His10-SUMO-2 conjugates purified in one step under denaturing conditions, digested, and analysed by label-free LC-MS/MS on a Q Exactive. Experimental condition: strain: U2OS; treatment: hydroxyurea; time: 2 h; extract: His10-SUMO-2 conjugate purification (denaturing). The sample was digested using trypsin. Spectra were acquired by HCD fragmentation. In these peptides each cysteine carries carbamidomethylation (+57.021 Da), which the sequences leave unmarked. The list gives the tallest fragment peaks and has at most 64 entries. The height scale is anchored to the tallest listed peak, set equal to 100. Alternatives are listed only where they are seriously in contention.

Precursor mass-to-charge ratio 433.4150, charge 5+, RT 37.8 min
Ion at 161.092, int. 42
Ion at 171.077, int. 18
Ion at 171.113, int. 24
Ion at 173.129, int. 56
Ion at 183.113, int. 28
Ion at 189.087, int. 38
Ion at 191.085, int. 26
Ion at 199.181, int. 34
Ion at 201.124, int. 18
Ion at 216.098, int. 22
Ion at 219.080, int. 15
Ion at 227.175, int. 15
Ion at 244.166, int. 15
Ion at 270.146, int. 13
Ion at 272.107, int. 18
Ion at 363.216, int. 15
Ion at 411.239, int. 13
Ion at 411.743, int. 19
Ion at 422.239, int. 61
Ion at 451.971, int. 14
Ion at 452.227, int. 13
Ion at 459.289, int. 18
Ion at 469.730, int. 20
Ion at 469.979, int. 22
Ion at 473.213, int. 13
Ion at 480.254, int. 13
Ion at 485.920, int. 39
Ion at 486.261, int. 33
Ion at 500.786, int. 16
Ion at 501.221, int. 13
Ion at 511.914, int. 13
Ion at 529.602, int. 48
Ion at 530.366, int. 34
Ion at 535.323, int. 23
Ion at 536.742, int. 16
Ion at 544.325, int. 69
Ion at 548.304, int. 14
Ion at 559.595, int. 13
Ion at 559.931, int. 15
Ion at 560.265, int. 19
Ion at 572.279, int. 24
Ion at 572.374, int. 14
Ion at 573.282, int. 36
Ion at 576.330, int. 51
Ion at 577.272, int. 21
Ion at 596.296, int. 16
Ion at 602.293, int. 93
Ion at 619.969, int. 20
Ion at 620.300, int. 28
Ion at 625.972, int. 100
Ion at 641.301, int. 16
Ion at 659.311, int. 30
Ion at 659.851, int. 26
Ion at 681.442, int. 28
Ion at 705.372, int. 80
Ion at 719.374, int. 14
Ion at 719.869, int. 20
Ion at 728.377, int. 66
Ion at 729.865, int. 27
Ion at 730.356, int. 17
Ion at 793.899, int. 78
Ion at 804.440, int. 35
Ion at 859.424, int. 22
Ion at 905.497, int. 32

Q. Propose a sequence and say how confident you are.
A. STVASMMHRQETVECLRK, 99%

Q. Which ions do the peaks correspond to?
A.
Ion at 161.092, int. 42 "a2"
Ion at 171.077, int. 18 "b2-H2O"
Ion at 171.113, int. 24 "int(VA)"
Ion at 173.129, int. 56 "int(TV-CO)"
Ion at 183.113, int. 28 "int(TV-H2O)"
Ion at 189.087, int. 38 "b2"
Ion at 191.085, int. 26 "int(SM-CO)"
Ion at 199.181, int. 34 "?"
Ion at 201.124, int. 18 "int(TV)"
Ion at 216.098, int. 22 "?"
Ion at 219.080, int. 15 "int(SM)"
Ion at 227.175, int. 15 "?"
Ion at 244.166, int. 15 "?"
Ion at 270.146, int. 13 "b3-H2O"
Ion at 272.107, int. 18 "?"
Ion at 363.216, int. 15 "?"
Ion at 411.239, int. 13 "?"
Ion at 411.743, int. 19 "?"
Ion at 422.239, int. 61 "?"
Ion at 451.971, int. 14 "?"
Ion at 452.227, int. 13 "?"
Ion at 459.289, int. 18 "?"
Ion at 469.730, int. 20 "?"
Ion at 469.979, int. 22 "?"
Ion at 473.213, int. 13 "?"
Ion at 480.254, int. 13 "?"
Ion at 485.920, int. 39 "y11+++"
Ion at 486.261, int. 33 "?"
Ion at 500.786, int. 16 "?"
Ion at 501.221, int. 13 "?"
Ion at 511.914, int. 13 "?"
Ion at 529.602, int. 48 "y12+++"
Ion at 530.366, int. 34 "?"
Ion at 535.323, int. 23 "?"
Ion at 536.742, int. 16 "?"
Ion at 544.325, int. 69 "?"
Ion at 548.304, int. 14 "?"
Ion at 559.595, int. 13 "?"
Ion at 559.931, int. 15 "?"
Ion at 560.265, int. 19 "?"
Ion at 572.279, int. 24 "?"
Ion at 572.374, int. 14 "?"
Ion at 573.282, int. 36 "y13+++"
Ion at 576.330, int. 51 "y4"
Ion at 577.272, int. 21 "?"
Ion at 596.296, int. 16 "?"
Ion at 602.293, int. 93 "y14+++"
Ion at 619.969, int. 20 "?"
Ion at 620.300, int. 28 "?"
Ion at 625.972, int. 100 "y15+++"
Ion at 641.301, int. 16 "?"
Ion at 659.311, int. 30 "?"
Ion at 659.851, int. 26 "y10++"
Ion at 681.442, int. 28 "?"
Ion at 705.372, int. 80 "y5"
Ion at 719.374, int. 14 "y11-H2O++"
Ion at 719.869, int. 20 "y11-NH3++"
Ion at 728.377, int. 66 "y11++"
Ion at 729.865, int. 27 "?"
Ion at 730.356, int. 17 "?"
Ion at 793.899, int. 78 "y12++"
Ion at 804.440, int. 35 "y6"
Ion at 859.424, int. 22 "y13++"
Ion at 905.497, int. 32 "?"